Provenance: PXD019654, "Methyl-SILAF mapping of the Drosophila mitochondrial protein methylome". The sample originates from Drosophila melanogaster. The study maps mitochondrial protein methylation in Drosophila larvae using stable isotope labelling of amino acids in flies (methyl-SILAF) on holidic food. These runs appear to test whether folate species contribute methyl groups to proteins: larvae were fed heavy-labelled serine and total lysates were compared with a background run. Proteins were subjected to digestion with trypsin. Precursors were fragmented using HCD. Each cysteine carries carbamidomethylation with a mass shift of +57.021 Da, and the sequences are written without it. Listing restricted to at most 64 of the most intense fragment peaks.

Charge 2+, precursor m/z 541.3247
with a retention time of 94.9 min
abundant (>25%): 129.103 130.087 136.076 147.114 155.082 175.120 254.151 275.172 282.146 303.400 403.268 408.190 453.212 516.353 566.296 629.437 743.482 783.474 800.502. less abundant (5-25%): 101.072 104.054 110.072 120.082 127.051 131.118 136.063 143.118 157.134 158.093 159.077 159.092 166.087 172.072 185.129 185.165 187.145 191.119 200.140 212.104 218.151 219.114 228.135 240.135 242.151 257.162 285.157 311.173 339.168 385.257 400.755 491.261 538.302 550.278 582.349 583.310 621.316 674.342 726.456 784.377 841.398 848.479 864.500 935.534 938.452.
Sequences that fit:
1) (pyro)-QGLGNIIKGAK (99%)
Formula: C48H84N14O14
Calculated mass: 1080.6291 Da
Error: +5.3 ppm
Share of listed intensity explained: 58%
Bond coverage: 8 of 10
Protein match: ATP synthase subunit g (ATPsynG, Q9VKM3)
Protein's organism: Drosophila melanogaster
Order not shown by the fragments: Q1-L3
Annotated peaks: imm. Q (101.072), y1-H2O+ (129.103), y1-NH3+ (130.087), y1+ (147.114), GN internal (172.072), y2-H2O+ (200.140), y2+ (218.151), NI internal (228.135), a3+ (254.151), y3-H2O+ (257.162), y3+ (275.172), b3+ (282.146), LGN internal (285.157), a4+ (311.173), b4+ (339.168), y4-H2O+ (385.257), y8++ (400.755), y4+ (403.268), b5+ (453.212), y5+ (516.353), a6+ (538.302), b6+ (566.296), y6+ (629.437), y7-NH3+ (726.456), y7+ (743.482), y8-NH3+ (783.474), y8+ (800.502), b9+ (864.500), b10+ (935.534)